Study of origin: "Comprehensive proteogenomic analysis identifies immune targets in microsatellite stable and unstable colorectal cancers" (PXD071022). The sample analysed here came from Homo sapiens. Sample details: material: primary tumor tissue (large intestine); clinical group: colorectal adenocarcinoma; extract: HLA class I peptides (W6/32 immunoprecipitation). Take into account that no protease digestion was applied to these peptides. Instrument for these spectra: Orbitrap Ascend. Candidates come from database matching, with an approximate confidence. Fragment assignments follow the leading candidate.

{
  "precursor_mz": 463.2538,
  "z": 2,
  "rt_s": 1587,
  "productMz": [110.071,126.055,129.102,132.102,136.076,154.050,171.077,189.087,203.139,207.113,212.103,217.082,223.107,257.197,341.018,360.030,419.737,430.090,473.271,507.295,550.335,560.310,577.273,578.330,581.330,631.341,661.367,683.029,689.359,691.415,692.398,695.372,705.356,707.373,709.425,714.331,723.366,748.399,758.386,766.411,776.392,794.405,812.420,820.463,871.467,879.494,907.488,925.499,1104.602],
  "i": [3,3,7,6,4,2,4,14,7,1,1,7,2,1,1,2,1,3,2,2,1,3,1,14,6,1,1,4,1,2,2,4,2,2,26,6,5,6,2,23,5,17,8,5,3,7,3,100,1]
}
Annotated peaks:
p 925.499
y(6) 709.425
a(7) 766.411
b(7) 794.405
a(2) 189.087
y(2) 203.139
b(2) 217.082
y(1) 132.102
y(5) 581.330
b(7)-H2O 776.392
y(7)-H2O 820.463
b(6) 723.366
Y immonium 136.076
a(6) 695.372
b(5) 560.310
y(6)-H2O 691.415
b(6)-H2O 705.356
internal KKSY 507.295
y(6)-NH3 692.398
b(4) 473.271
y(7)^2+ 419.737
Peptide call: SEKKSYAL 99%
PTMs: none | Formula: C41H68N10O14 | Error: +1.5 ppm | Intensity explained: 72% | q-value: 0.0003 | Protein match: Regulator of microtubule dynamics protein 3 (RMDN3, Q96TC7) | Organism: Homo sapiens | Observed mass: 924.493 Da | Order not fixed by the main ion series: none